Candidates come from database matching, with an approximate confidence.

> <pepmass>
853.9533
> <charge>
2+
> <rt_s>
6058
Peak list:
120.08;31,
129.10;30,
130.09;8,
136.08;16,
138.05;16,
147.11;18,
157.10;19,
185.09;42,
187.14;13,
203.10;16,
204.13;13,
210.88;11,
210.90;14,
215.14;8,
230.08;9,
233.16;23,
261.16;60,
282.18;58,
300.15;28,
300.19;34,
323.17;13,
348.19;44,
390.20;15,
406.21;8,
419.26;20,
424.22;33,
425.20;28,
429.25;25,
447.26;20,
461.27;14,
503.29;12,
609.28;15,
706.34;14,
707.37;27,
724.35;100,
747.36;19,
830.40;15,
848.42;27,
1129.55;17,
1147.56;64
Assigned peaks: y(7) 724.35; y(11) 1147.56; int(LF) 261.16; b(3)-18 282.18; int(SLF) 348.19; y(2)-18 185.09; b(3) 300.19; int(PPQT) 424.22; imm. F 120.08; int(TPPE) 425.20; y(3) 300.15; b(4)-18 429.25; int(LF-28) 233.16; b(4) 447.26; a(4) 419.26; y(11)-18 1129.55; y(2) 203.10; y(6)-18 609.28; int(SLFI) 461.27; y(7)-18 706.34; int(PPQ) 323.17
Shortlist:
* VSLFIPPQTPPETPSP [0.90]
PTMs: none; Theoretical neutral mass: 1705.8927 Da; Bonds covered: 6 of 15; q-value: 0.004; Termini: one end was not made by the enzyme; Residues whose order the peaks leave open: V1-L3, P6-T9, P10-T13, S15-P16

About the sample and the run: Sample conditions: organism: human gut metagenome; material: feces; clinical group: idiopathic REM sleep behaviour disorder. Digestion was done with trypsin. Instrument of acquisition: Q Exactive HF.